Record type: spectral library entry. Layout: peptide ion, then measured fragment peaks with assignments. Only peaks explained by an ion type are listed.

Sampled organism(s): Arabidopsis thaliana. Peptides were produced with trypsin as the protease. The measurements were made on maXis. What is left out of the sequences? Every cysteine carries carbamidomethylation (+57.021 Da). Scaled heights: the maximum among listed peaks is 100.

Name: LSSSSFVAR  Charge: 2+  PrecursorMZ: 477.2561
246.16 [22.1%] y2
262.10 [23.6%] internal SSS
328.19 [22.5%] y3-17
345.23 [30.0%] y3
475.27 [31.2%] y4-17
492.29 [25.2%] y4
579.33 [80.3%] y5
666.35 [37.1%] y6
753.39 [100.0%] y7
822.40 [17.5%] y8-18
840.42 [19.9%] y8
Estimated confidence: 0.99